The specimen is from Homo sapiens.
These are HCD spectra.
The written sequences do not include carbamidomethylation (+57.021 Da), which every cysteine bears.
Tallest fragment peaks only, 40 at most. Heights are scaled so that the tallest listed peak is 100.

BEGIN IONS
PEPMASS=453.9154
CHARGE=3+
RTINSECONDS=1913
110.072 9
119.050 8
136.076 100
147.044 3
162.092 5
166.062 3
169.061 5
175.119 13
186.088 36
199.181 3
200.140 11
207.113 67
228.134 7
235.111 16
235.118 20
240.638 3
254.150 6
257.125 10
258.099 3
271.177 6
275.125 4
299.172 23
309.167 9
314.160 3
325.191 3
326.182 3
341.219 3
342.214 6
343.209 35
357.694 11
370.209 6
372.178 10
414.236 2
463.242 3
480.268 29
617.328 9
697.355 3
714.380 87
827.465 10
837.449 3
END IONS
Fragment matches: imm. H at 110.072 | imm. Y at 136.076 | y(1) at 175.119 | int. AN at 186.088 | int. NI-CO at 200.140 | a(2) at 207.113 | int. NI at 228.134 | b(2) at 235.111 | int. PH at 235.118 | y(4)^2 at 240.638 | int. AAN at 257.125 | int. HH at 275.125 | int. ANI at 299.172 | y(5)^2 at 309.167 | y(3)-NH3 at 326.182 | int. NIL at 341.219 | y(3) at 343.209 | y(6)^2 at 357.694 | int. AANI at 370.209 | int. PHH at 372.178 | y(7)^2 at 414.236 | y(4)-NH3 at 463.242 | y(4) at 480.268 | y(5) at 617.328 | y(6)-NH3 at 697.355 | y(6) at 714.380 | y(7) at 827.465
Peptide call: YAANILPHHPAR
Confidence: near certain
Modifications: none | Formula: C62H94N20O15 | Calculated mass: 1358.7208 Da | Precursor mass error: +2.7 ppm | Intensity explained: 90% | Source protein: Acid-sensing ion channel 1 (ASIC1, P78348) | Protein positions: 509-520 | Protein's organism: Homo sapiens | Measured neutral mass: 1358.724 Da